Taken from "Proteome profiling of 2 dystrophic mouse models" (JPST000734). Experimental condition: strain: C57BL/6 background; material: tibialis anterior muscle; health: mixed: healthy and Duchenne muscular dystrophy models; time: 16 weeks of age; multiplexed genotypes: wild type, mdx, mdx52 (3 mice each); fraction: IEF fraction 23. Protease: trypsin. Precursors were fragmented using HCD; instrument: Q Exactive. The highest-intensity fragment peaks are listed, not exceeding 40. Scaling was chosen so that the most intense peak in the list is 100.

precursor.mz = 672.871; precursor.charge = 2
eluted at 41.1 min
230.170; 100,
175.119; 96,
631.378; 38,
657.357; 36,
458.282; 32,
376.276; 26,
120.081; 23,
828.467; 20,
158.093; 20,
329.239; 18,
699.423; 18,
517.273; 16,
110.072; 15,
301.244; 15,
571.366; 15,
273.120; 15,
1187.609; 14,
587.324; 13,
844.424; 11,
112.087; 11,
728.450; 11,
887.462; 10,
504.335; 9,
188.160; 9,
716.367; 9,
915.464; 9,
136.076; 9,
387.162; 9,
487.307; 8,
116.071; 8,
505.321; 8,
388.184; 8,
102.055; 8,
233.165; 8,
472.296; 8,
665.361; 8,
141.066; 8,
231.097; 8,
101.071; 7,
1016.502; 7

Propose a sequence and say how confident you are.
(tmt)-VELQELNDR
Reliability: very high

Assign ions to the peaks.
175.119 (y1 +R); 517.273 (y4 +LND); 887.462 (y7 +LQE); 1016.502 (y8 +E); 329.239 (b1 +(tmt)-V); 458.282 (b2 +E); 571.366 (b3 +L); 699.423 (b4 +Q); 828.467 (b5 +E); 158.093 (y1-NH3); 273.120 (y2-NH3); 387.162 (y3-NH3); 301.244 (a1); 101.071 (imm(Q)); 102.055 (imm(E)); 112.087 (imm(R-NH3)); 230.170 (whole tag)